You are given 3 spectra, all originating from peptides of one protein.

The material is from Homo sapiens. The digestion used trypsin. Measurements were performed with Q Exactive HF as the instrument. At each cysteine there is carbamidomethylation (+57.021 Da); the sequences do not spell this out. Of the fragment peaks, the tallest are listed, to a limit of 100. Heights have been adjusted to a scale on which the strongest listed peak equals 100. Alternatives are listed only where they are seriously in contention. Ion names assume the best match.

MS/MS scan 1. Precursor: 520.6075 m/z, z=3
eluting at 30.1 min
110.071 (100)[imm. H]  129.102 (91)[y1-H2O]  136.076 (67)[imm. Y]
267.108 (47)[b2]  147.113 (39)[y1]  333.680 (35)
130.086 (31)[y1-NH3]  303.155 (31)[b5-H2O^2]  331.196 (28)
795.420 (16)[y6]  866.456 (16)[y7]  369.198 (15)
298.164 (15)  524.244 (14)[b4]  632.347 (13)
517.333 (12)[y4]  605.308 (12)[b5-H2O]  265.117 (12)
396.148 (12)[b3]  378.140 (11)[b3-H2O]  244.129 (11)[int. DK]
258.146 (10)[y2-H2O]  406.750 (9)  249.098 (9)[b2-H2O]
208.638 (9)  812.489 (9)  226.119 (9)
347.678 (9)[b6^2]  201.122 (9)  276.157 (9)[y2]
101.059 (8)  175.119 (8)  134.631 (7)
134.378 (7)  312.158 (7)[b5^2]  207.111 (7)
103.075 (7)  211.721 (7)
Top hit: HEEKVAAYDKLEK
Conf.: almost certain
Lower-ranked matches: none close

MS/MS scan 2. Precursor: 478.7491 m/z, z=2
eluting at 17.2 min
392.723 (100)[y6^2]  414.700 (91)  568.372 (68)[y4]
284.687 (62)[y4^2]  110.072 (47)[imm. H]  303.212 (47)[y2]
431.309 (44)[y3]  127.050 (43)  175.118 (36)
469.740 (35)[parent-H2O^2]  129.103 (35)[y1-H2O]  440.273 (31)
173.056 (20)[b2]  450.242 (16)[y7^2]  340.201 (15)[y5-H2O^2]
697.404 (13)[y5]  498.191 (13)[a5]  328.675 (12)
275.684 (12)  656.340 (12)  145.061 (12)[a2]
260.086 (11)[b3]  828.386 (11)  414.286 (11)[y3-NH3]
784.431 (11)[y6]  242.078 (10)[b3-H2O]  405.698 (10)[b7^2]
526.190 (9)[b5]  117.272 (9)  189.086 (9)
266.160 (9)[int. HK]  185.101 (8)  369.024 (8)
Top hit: GDSEHKRK
Conf.: almost certain
Lower-ranked matches: none close

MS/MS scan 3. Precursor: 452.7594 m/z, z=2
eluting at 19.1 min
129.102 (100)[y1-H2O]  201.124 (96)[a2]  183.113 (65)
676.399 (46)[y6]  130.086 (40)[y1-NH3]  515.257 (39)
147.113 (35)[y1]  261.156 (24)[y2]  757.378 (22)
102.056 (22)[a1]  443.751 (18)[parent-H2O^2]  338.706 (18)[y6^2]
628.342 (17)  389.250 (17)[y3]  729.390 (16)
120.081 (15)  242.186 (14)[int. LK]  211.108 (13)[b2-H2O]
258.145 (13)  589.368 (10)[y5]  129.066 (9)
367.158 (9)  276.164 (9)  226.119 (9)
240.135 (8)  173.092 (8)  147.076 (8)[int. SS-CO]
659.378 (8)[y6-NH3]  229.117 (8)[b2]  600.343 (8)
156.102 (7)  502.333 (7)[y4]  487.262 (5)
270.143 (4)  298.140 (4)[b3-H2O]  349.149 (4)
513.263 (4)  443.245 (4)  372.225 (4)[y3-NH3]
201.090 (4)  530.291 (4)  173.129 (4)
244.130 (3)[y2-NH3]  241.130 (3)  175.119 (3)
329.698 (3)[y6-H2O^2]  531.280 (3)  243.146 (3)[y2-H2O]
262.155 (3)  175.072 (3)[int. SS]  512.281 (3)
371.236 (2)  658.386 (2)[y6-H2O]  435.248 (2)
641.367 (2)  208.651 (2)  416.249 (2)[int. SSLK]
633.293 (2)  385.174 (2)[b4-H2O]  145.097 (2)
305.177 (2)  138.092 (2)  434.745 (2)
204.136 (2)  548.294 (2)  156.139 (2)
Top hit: EVSSLKNK
Conf.: almost certain
Lower-ranked matches: none close

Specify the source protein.
Myosin-9 (MYH9, P35579).